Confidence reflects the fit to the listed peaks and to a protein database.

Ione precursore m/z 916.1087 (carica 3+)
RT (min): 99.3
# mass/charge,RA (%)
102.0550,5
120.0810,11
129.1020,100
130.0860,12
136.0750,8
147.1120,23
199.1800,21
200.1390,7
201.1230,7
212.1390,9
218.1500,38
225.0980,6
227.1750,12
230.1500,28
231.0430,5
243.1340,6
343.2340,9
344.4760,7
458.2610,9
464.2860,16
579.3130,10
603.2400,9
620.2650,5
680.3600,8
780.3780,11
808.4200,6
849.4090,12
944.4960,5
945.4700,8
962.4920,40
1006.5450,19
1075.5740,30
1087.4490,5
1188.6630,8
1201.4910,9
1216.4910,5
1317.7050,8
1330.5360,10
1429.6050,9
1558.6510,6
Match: TKIDGNYGIILEVNC[Glutathione]QTDFVAK, 90%
Modified residues: glutathionylation on C15
Chemical formula: C118H188N30O41S2
Calculated mass: 2745.2990 Da
Precursor mass error: +1.9 ppm
Matched intensity: 86%
Backbone bonds with an ion: 16 of 21
Source protein: Elongation factor Ts (tsf, P0A6P3)
Protein positions: 64-85
Measured neutral mass: 2745.304 Da
What each peak is:
129.10  y1-H2O
962.49  b9
218.15  y2
1075.57  b10
230.15  b2
147.11  y1
199.18  int II-CO
464.29  y4
227.18  int II
130.09  y1-NH3
849.41  b8
120.08  imm(F)
579.31  y5
1330.54  y9
458.26  b4
1429.61  y10
212.14  b2-H2O
343.23  b3
136.08  imm(Y)
1317.71  b12
945.47  b9-NH3
1188.66  b11
680.36  y6
200.14  y2-H2O
201.12  y2-NH3
808.42  y7
243.13  int LE
1558.65  y11
1216.49  y8
102.06  imm(E)

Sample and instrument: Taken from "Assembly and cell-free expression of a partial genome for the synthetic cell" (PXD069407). Conditions of this sample: material: cell-free expression reaction (PURE system); time: 16 h at 37 °C; extract: tryptic digest. Proteolysis: trypsin. The instrument used was Q Exactive.